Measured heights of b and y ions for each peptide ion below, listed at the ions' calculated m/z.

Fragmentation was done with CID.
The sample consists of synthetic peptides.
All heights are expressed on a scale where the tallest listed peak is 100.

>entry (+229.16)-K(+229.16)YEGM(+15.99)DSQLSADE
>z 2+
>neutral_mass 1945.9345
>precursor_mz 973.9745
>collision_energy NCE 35
Peak: 421.157, Intensity: 1.00 "y4"
Peak: 534.241, Intensity: 3.00 "y5"
Peak: 587.428, Intensity: 7.00 "b1"
Peak: 599.813, Intensity: 15.00 "b6^2+"
Peak: 643.329, Intensity: 2.00 "b7^2+"
Peak: 662.299, Intensity: 2.00 "y6"
Peak: 707.358, Intensity: 36.01 "b8^2+"
Peak: 749.331, Intensity: 12.00 "y7"
Peak: 750.491, Intensity: 13.00 "b2"
Peak: 763.900, Intensity: 41.99 "b9^2+"
Peak: 807.416, Intensity: 27.00 "b10^2+"
Peak: 842.934, Intensity: 15.00 "b11^2+"
Peak: 864.358, Intensity: 1.00 "y8"
Peak: 879.534, Intensity: 16.00 "b3"
Peak: 900.448, Intensity: 100.00 "b12^2+"
Peak: 936.555, Intensity: 2.00 "b4"
Peak: 1068.415, Intensity: 3.00 "y10"
Peak: 1083.591, Intensity: 2.00 "b5"
Peak: 1197.458, Intensity: 1.00 "y11"
Peak: 1198.618, Intensity: 20.00 "b6"
Peak: 1285.650, Intensity: 3.00 "b7"
Peak: 1360.521, Intensity: 1.00 "y12"
Peak: 1413.708, Intensity: 3.00 "b8"
Peak: 1526.792, Intensity: 2.00 "b9"

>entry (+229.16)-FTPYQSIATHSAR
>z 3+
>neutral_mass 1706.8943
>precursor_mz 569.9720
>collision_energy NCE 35
Peak: 175.119, Intensity: 6.00 "y1"
Peak: 235.627, Intensity: 6.00 "y4^2+"
Peak: 246.156, Intensity: 3.00 "y2"
Peak: 286.151, Intensity: 9.00 "y5^2+"
Peak: 321.670, Intensity: 9.00 "y6^2+"
Peak: 333.188, Intensity: 12.00 "y3"
Peak: 377.239, Intensity: 7.00 "b1"
Peak: 378.212, Intensity: 16.00 "y7^2+"
Peak: 421.728, Intensity: 23.00 "y8^2+"
Peak: 470.247, Intensity: 34.01 "y4"
Peak: 478.286, Intensity: 46.00 "b2"
Peak: 485.757, Intensity: 6.00 "y9^2+"
Peak: 575.339, Intensity: 4.00 "b3"
Peak: 615.815, Intensity: 5.00 "y11^2+"
Peak: 642.332, Intensity: 100.00 "y6"
Peak: 666.339, Intensity: 12.00 "y12^2+"
Peak: 688.364, Intensity: 11.00 "b10^2+"
Peak: 731.880, Intensity: 17.00 "b11^2+"
Peak: 738.402, Intensity: 48.00 "b4"
Peak: 755.416, Intensity: 18.99 "y7"
Peak: 767.399, Intensity: 13.00 "b12^2+"
Peak: 842.448, Intensity: 38.99 "y8"
Peak: 866.461, Intensity: 13.00 "b5"
Peak: 953.493, Intensity: 23.00 "b6"
Peak: 970.506, Intensity: 5.00 "y9"
Peak: 1066.577, Intensity: 4.00 "b7"
Peak: 1137.614, Intensity: 3.00 "b8"
Peak: 1238.662, Intensity: 2.00 "b9"

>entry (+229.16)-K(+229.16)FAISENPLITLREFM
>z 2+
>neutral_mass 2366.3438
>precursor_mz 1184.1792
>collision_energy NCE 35
Peak: 560.315, Intensity: 10.21 "y9^2+"
Peak: 582.270, Intensity: 10.21 "y4"
Peak: 587.428, Intensity: 66.31 "b1"
Peak: 617.337, Intensity: 8.16 "y10^2+"
Peak: 673.398, Intensity: 40.82 "b8^2+"
Peak: 681.858, Intensity: 4.08 "y11^2+"
Peak: 695.354, Intensity: 13.27 "y5"
Peak: 725.374, Intensity: 2.04 "y12^2+"
Peak: 729.940, Intensity: 60.21 "b9^2+"
Peak: 734.497, Intensity: 44.90 "b2"
Peak: 786.482, Intensity: 28.56 "b10^2+"
Peak: 796.402, Intensity: 54.10 "y6"
Peak: 805.534, Intensity: 63.28 "b3"
Peak: 817.435, Intensity: 2.04 "y14^2+"
Peak: 837.006, Intensity: 30.62 "b11^2+"
Peak: 890.969, Intensity: 26.54 "y15^2+"
Peak: 893.548, Intensity: 10.21 "b12^2+"
Peak: 909.486, Intensity: 22.45 "y7"
Peak: 918.618, Intensity: 44.90 "b4"
Peak: 971.598, Intensity: 56.10 "b13^2+"
Peak: 1005.650, Intensity: 29.59 "b5"
Peak: 1022.570, Intensity: 25.51 "y8"
Peak: 1036.119, Intensity: 78.56 "b14^2+"
Peak: 1109.654, Intensity: 91.85 "b15^2+"
Peak: 1119.623, Intensity: 100.00 "y9"
Peak: 1134.692, Intensity: 82.67 "b6"
Peak: 1233.666, Intensity: 59.18 "y10"
Peak: 1248.735, Intensity: 77.54 "b7"
Peak: 1345.788, Intensity: 18.37 "b8"
Peak: 1362.709, Intensity: 12.24 "y11"
Peak: 1449.741, Intensity: 46.95 "y12"
Peak: 1458.872, Intensity: 30.62 "b9"
Peak: 1562.825, Intensity: 15.31 "y13"
Peak: 1571.956, Intensity: 39.79 "b10"
Peak: 1633.862, Intensity: 24.49 "y14"
Peak: 1673.004, Intensity: 3.06 "b11"
Peak: 1780.930, Intensity: 42.85 "y15"
Peak: 1786.088, Intensity: 7.14 "b12"